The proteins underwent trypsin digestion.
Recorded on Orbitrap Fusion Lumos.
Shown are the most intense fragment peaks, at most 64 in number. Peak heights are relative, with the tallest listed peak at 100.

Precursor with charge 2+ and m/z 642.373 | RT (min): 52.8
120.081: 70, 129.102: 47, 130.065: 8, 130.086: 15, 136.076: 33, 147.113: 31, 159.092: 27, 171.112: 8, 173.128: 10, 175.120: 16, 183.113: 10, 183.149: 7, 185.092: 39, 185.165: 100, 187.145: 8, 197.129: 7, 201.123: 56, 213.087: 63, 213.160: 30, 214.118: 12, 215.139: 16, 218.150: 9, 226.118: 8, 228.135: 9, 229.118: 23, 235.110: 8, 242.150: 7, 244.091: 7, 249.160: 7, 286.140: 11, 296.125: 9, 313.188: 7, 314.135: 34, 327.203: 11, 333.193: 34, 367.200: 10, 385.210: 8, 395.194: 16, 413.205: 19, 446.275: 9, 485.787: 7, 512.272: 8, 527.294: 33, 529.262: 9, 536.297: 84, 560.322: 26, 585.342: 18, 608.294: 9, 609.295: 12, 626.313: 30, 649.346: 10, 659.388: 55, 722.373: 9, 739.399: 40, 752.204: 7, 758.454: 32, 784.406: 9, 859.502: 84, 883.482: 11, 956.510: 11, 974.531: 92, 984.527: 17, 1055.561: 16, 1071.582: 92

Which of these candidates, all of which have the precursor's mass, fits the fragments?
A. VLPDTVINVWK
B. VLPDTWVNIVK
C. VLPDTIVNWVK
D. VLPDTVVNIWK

D
For the b and y ions, the match counts are 9 for A, 7 for B, 7 for C and 11 for D.

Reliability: secure, 99%
Peak annotations: 129.102 (y1-H2O), 130.086 (y1-NH3), 147.113 (y1), 159.092 (imm. W), 173.128 (internal TV-CO), 183.113 (internal TV-H2O), 185.092 (internal PD-CO), 185.165 (a2), 201.123 (internal TV), 213.087 (internal PD), 213.160 (b2), 214.118 (internal VN), 228.135 (internal NI), 296.125 (internal PDT-H2O), 313.188 (internal VVN), 314.135 (internal PDT), 327.203 (internal VNI), 333.193 (y2), 413.205 (internal PDTV), 446.275 (y3), 512.272 (internal PDTVV), 527.294 (y9-H2O++), 536.297 (y9++), 560.322 (y4), 626.313 (internal PDTVVN), 659.388 (y5), 758.454 (y6), 859.502 (y7), 956.510 (y8-H2O), 974.531 (y8), 1071.582 (y9)